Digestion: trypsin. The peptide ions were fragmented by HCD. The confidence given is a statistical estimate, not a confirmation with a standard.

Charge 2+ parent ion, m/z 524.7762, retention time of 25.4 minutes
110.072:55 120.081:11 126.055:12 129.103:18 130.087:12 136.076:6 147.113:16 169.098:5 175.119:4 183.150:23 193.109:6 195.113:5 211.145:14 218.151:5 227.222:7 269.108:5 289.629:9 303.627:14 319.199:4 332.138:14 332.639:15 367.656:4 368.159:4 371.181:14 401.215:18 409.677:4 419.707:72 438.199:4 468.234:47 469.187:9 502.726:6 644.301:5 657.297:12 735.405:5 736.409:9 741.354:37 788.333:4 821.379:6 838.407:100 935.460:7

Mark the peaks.
183.150: a2, 195.113: internal PP, 211.145: b2, 371.181: y6++, 401.215: y3, 419.707: y7++, 438.199: internal PPNE, 468.234: y8++, 644.301: y5, 741.354: y6, 821.379: y7-NH3, 838.407: y7, 935.460: y8

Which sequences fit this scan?
  IPPPNEPRE [98%]

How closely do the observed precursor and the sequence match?
Theoretical m/z 524.7747; mass error +2.8 ppm.

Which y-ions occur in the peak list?
y3, y5, y6, y7 and y8.

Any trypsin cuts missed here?
1; cleavage was missed after R8.